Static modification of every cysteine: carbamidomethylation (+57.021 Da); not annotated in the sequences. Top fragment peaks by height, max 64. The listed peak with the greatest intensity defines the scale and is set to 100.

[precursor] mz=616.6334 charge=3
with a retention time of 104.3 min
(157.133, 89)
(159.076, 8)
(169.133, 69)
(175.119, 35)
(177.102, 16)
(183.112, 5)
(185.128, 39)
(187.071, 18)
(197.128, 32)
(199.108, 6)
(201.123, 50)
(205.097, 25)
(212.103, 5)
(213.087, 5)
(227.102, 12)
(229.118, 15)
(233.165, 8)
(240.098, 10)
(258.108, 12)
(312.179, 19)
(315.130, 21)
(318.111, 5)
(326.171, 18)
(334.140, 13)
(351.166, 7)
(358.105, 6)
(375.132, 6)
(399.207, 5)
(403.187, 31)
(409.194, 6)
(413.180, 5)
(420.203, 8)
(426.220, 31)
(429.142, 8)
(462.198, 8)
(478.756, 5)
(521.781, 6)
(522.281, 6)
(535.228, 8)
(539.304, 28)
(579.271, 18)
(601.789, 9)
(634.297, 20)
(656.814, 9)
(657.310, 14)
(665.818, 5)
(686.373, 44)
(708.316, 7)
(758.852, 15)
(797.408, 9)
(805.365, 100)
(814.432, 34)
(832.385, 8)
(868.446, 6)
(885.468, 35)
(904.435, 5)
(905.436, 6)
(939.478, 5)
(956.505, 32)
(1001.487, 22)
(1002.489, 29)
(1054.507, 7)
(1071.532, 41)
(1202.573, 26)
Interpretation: ALFGEQMDAAQFLNHR (confidence 99%)
Modified residues: none
Formula: C81H122N24O24S
Explained intensity: 58%
Bonds covered: 13 of 15
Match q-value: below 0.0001
Organism: Ruegeria pomeroyi
Peaks accounted for: 175.119 -> y1, 312.179 -> y2, 426.220 -> y3, 539.304 -> y4, 686.373 -> y5, 814.432 -> y6, 885.468 -> y7, 956.505 -> y8, 478.756 -> y8^2+, 1071.532 -> y9, 1202.573 -> y10, 601.789 -> y10^2+, 665.818 -> y11^2+, 758.852 -> y13^2+, 832.385 -> y14^2+, 185.128 -> b2, 409.194 -> y3-NH3, 522.281 -> y4-NH3, 797.408 -> y6-NH3, 399.207 -> y6-NH3^2+, 868.446 -> y7-NH3, 939.478 -> y8-NH3, 1054.507 -> y9-NH3, 656.814 -> y11-H2O^2+, 657.310 -> y11-NH3^2+, 157.133 -> a2, 159.076 -> int GE-CO, 177.102 -> int FG-CO, 187.071 -> int GE, 205.097 -> int FG, 240.098 -> int EQ-H2O, 258.108 -> int EQ, 315.130 -> int GEQ, 318.111 -> int MDA, 334.140 -> int FGE, 375.132 -> int QMD, 462.198 -> int FGEQ
Probable second peptide in the scan: DLPVPEWMSR, charge 2, m/z 615.30; its peaks: 229.118 -> b2, 326.171 -> b3, 579.271 -> y4, 708.316 -> y5, 805.365 -> y6, 904.435 -> y7, 1001.487 -> y8

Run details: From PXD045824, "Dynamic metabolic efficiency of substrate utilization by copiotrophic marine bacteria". Species in the dataset: Alteromonas macleodii and Ruegeria pomeroyi DSS-3. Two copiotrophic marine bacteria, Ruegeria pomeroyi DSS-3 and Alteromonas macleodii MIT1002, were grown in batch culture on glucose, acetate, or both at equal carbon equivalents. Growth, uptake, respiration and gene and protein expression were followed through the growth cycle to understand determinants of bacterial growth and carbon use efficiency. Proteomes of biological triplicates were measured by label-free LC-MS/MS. Sample conditions: strain: DSS-3; material: cells; medium: glucose + acetate. Proteolysis was carried out with trypsin. Instrument = Orbitrap Fusion.